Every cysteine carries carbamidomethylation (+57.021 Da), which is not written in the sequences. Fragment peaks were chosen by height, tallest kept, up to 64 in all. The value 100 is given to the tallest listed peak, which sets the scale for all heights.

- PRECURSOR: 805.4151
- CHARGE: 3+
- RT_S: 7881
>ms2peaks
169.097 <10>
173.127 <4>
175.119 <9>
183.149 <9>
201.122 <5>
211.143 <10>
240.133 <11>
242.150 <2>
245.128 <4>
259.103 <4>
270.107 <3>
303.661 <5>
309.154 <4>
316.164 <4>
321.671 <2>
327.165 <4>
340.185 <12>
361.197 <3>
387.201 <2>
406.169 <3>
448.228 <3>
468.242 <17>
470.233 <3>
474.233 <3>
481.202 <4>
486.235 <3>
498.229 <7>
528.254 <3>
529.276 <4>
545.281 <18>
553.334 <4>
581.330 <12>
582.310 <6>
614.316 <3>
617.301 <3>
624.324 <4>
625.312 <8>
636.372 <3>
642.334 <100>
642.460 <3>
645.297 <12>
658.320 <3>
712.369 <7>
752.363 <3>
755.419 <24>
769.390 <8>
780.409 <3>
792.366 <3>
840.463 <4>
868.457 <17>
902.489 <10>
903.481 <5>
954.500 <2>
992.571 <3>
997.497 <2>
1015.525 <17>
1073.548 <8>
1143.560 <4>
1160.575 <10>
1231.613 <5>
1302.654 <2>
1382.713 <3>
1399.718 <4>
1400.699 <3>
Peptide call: PLEQLMGVFPAASGNFLPPSWR
P(correct): 0.99
Mods: none
Theoretical neutral mass: 2413.2253 Da
Backbone bonds with an ion: 19 of 21
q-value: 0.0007
Source protein: 5'-3' exoribonuclease 2 (XRN2, Q9H0D6)
Location: 594-615
Precursor neutral mass: 2413.223 Da
Peak identities: 642.33 (y5), 755.42 (y6), 545.28 (y4), 868.46 (b8), 1015.53 (b9), 468.24 (b4), 340.19 (b3), 581.33 (b5), 240.13 (PAA internal), 169.10 (PA internal), 902.49 (y7), 1160.58 (y10), 211.14 (b2), 175.12 (y1), 183.15 (a2), 1073.55 (y9), 769.39 (b7), 625.31 (y5-NH3), 712.37 (b6), 498.23 (PAASGN internal), 1231.61 (y11), 327.17 (PAAS internal), 1399.72 (y13), 245.13 (FP internal), 1143.56 (y10-NH3), 316.16 (FPA internal), 553.33 (a5), 840.46 (a8), 259.10 (SGN internal), 624.32 (y5-H2O), 448.23 (y3), 406.17 (SGNF internal), 528.25 (y4-NH3), 752.36 (b7-NH3), 361.20 (y2), 387.20 (FPAA internal), 242.15 (QL internal), 321.67 (y5++), 1302.65 (y12)

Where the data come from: The study's record names Caenorhabditis elegans and Homo sapiens. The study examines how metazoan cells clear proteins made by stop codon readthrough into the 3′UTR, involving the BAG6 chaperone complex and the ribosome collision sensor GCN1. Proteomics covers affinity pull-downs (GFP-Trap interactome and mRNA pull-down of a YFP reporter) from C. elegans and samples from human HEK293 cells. Proteolysis: trypsin. Fragmentation: HCD; instrument: Q Exactive HF.